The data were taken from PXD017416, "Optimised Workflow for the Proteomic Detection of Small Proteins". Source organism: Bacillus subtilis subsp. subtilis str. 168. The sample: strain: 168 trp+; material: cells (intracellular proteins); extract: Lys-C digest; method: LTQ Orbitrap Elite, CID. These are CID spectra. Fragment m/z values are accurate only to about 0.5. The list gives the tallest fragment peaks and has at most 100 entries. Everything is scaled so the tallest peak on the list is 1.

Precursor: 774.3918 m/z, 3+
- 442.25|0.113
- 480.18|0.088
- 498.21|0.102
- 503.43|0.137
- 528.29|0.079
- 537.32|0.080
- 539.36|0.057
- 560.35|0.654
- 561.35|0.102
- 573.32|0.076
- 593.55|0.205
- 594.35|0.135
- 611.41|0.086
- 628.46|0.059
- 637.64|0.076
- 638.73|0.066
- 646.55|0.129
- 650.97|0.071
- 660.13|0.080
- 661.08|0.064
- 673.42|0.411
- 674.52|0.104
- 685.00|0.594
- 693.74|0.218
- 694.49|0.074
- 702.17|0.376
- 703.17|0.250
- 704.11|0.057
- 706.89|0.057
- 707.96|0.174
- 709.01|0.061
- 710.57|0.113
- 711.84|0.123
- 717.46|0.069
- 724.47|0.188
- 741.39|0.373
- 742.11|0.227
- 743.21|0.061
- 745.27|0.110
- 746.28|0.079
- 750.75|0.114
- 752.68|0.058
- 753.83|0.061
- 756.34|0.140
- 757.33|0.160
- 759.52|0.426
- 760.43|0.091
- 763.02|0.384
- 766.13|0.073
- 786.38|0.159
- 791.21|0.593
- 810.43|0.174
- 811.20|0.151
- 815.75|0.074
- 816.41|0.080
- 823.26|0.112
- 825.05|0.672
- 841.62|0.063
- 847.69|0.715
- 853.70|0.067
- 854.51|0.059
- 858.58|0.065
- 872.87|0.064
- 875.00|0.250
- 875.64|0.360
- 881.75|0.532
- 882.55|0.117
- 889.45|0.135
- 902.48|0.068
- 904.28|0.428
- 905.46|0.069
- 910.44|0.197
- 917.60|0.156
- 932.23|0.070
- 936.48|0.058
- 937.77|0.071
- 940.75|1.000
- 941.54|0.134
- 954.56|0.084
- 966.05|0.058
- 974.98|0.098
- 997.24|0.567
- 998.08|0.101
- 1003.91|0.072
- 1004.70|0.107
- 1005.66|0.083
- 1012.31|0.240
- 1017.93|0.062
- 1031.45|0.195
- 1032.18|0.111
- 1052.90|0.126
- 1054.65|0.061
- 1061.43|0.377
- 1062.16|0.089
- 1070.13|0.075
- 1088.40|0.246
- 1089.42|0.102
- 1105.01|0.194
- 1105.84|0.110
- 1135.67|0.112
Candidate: ISQLMEAEQRMSMLIGELNK
Assignment confidence: 0.99
Mods: none | Formula: C97H169N27O32S3 | Precursor mass error: -2.3 ppm | Share of listed intensity explained: 39% | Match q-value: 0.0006 | Organism: Bacillus subtilis | Observed mass: 2320.154 Da | Residues whose order the peaks leave open: I1-S2, A7-E8, E17-N19
Fragment matches:
mz,ion
442.25,b4
503.43,y4
560.35,y5
561.35,y5 13C
573.32,b5
646.55,y11^2
673.42,y6
674.52,y6 13C
710.57,y12^2
756.34,b7-NH3
759.52,b13-H2O^2
786.38,y7
810.43,y14^2
825.05,b14^2
875.00,y15^2
881.75,b15^2
902.48,b8
917.60,y8
940.75,y16^2
997.24,y17^2
1004.70,y9
1005.66,y9 13C
1061.43,y18^2
1088.40,b19^2
1135.67,y10